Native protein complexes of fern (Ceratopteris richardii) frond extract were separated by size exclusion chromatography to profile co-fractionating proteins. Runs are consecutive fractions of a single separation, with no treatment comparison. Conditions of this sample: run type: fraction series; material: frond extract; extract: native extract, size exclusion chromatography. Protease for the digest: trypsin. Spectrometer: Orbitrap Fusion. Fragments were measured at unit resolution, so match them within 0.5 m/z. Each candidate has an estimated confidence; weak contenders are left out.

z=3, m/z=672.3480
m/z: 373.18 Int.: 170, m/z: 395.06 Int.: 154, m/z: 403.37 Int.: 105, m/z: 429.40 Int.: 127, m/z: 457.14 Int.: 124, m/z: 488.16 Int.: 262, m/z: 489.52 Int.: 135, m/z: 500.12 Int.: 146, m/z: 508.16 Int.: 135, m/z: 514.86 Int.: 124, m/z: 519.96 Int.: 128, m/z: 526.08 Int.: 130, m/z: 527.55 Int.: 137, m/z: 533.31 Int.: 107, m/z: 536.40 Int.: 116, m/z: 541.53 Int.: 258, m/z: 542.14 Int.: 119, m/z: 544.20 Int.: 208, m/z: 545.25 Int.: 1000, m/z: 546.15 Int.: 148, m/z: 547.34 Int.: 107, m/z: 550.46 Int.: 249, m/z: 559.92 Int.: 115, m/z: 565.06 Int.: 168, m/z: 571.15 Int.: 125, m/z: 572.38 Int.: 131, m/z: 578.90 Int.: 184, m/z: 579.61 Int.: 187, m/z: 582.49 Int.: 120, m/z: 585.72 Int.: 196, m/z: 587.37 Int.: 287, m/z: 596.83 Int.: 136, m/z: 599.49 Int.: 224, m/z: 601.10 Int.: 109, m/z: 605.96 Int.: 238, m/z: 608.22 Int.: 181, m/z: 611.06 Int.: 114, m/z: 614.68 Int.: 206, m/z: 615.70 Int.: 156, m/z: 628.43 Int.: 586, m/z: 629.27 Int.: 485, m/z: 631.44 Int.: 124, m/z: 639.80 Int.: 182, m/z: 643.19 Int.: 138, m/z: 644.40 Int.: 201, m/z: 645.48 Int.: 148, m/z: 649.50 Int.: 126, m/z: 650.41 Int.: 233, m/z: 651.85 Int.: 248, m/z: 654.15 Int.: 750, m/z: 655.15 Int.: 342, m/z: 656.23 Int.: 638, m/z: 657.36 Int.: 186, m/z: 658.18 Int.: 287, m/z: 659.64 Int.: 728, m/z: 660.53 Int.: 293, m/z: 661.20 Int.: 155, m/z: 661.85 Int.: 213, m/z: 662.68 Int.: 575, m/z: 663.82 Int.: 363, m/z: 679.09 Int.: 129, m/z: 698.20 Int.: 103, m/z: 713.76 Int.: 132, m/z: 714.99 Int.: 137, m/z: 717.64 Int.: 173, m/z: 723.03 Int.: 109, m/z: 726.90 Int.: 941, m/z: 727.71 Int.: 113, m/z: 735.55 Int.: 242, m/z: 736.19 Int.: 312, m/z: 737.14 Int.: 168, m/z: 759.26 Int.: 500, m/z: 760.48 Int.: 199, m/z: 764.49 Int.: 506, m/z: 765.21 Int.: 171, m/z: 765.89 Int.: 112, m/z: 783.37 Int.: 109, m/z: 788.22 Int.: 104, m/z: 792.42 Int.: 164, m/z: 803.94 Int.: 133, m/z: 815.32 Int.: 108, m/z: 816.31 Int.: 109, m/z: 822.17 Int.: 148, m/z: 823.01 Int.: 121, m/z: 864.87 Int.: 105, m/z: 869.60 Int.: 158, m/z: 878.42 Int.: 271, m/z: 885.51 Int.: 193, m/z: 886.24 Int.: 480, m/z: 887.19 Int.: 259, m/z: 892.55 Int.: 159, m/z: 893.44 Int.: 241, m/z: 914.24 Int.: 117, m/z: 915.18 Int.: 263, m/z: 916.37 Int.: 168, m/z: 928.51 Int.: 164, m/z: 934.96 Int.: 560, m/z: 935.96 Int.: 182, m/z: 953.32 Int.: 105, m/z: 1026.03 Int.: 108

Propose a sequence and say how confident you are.
DSERPIEGSEGVTLGDLLK
Estimated probability: 0.99
Lower-ranked matches: -

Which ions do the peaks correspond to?
373.18	y_3+
545.25	y_5+
658.18	y_6+
759.26	y_7+
659.64	y_13++
698.20	b_6+
736.19	b_14++
878.42	b_17++
934.96	b_18++
726.90	b_14-H2O++
488.16	y_4+ or b_4+
764.49	y_15++ or b_15++
546.15	y_5+ 13C